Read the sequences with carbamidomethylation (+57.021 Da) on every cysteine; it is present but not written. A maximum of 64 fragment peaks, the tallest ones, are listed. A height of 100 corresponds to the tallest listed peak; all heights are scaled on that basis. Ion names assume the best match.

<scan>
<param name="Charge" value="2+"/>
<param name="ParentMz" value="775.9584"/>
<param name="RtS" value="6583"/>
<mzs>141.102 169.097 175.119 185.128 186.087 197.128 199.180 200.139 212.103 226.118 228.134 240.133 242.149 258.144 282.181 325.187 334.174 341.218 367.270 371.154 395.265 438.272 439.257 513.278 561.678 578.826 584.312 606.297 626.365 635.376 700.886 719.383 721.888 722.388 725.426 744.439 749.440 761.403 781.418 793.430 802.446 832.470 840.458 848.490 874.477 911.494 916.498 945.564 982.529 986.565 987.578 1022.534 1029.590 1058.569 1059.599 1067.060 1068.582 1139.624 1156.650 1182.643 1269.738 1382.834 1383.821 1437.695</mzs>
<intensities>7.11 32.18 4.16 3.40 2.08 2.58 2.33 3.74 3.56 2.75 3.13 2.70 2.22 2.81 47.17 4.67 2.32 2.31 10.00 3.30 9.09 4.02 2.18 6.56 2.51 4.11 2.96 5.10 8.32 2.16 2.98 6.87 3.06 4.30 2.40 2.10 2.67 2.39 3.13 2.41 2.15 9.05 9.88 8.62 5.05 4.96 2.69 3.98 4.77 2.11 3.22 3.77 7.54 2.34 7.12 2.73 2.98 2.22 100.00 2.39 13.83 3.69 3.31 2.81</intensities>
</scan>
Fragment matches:
y1 +R 175.12
y5 606.30
y6 +I 719.38
y7 +L 832.47
y8 +I 945.56
y9 +N 1059.60
y10 +P 1156.65
y10^2+ 578.83
y11 +L 1269.74
y11^2+ 635.38
y12 +I 1382.83
b2 +PA 169.10
b3 +I 282.18
b4 +L 395.27
y10-NH3 1139.62
y11-H2O^2+ 626.37
a2 141.10
a4 367.27
int. AI 185.13
int. NI-CO 200.14
int. PN 212.10
int. NI 228.13
int. LPN 325.19
int. NIL 341.22
int. ILPN 438.27
Candidates, best first:
#1 PAILPNILICLASR (99%)
PTMs: only the fixed ones
Calculated mass: 1549.9014 Da
Error: +0.5 ppm
Matched intensity: 69%
From protein: Schlafen family member 13 (SLFN13, Q68D06)
Residues: 875-888
Taxon: Homo sapiens
Neutral mass: 1549.902 Da
Residues the ladder does not order: P1-A2, C10-S13

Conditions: Biological source: Homo sapiens. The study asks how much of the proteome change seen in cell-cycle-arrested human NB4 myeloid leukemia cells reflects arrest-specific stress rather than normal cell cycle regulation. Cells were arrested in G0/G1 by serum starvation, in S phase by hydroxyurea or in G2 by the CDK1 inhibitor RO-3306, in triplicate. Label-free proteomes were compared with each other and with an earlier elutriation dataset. Recorded for this sample: strain: NB4; material: cells; medium: RPMI-1640; method: label-free nanoLC-MS/MS, Q Exactive, Top10 HCD. Frag. method: HCD.